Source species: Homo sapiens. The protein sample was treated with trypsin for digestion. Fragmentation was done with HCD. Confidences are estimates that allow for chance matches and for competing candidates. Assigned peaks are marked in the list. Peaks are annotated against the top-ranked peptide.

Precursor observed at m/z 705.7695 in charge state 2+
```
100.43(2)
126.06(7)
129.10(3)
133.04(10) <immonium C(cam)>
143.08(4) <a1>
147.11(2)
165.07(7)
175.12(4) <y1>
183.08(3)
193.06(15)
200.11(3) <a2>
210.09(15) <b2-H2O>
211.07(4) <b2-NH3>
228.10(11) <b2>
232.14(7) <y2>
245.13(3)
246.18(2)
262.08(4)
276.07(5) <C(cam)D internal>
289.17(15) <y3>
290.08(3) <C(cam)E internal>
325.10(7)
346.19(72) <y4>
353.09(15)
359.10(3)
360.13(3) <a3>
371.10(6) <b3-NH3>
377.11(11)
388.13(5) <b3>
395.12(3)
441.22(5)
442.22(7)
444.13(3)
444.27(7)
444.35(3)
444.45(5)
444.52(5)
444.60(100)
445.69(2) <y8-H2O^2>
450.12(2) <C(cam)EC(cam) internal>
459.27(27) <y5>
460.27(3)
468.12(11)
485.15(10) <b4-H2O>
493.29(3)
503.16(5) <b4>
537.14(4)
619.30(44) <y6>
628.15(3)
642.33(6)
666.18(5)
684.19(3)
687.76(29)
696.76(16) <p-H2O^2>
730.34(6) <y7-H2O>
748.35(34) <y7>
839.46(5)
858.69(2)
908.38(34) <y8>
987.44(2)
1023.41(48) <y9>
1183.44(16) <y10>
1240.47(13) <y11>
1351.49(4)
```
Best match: (ac)-QGC(cam)DC(cam)EC(cam)LGGGR
Probability correct: 0.99
PTMs: acetylation on the N-terminus, carbamidomethylation on C3, carbamidomethylation on C5 and carbamidomethylation on C7
Chemical formula: C51H83N19O22S3
Precursor error: +8.7 ppm
Share of listed intensity explained: 59%
Bond coverage: 11 of 11
Protein match: 14 kDa phosphohistidine phosphatase (PHPT1, Q9NRX4)